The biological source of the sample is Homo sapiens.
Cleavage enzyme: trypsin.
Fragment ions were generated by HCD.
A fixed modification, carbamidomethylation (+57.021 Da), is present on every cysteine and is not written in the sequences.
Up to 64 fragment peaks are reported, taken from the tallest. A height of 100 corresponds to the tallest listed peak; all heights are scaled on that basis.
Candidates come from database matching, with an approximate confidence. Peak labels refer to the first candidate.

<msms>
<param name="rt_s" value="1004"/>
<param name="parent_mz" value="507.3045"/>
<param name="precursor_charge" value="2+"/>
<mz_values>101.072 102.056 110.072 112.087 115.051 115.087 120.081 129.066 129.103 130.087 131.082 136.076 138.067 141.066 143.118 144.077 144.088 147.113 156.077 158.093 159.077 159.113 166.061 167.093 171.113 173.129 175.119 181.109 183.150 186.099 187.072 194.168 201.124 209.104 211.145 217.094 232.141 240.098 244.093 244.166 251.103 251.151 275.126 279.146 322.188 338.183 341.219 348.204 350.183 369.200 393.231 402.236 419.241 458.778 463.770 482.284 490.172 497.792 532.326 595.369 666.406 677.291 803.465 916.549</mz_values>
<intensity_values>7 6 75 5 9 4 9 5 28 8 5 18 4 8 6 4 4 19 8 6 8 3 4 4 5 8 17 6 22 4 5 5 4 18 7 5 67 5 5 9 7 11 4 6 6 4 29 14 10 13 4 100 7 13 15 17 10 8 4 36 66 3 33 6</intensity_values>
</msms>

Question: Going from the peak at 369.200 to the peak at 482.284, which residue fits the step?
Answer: The two peaks differ by 113.084; this matches leucine or isoleucine (L/I), residue mass 113.084.

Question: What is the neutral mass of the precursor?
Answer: (m/z − 1.00728) × 2 = 1012.594 Da.

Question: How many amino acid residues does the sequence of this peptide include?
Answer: It has 9 residues.

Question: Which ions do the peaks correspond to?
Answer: 110.072: H immonium | 112.087: R-17 immonium | 158.093: y1-17 | 175.119: y1 | 181.109: internal HA-28 | 183.150: a2 | 209.104: internal HA | 211.145: b2 | 232.141: y2 | 251.151: internal LH | 322.188: internal LHA | 348.204: b3 | 369.200: y3 | 402.236: y7^2 | 419.241: b4 | 458.778: y8^2 | 482.284: y4 | 532.326: b5 | 595.369: y5 | 666.406: y6 | 803.465: y7 | 916.549: y8

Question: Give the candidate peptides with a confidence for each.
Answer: PLHALLHGR
Probability: 99%
Other contenders: n/a

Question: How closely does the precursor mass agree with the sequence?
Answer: Compared with the calculated m/z (507.3038), the error amounts to +1.4 ppm.

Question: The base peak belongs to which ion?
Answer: m/z 402.236 is due to y7^2, that is, the last 7 residues (HALLHGR), charge 2+.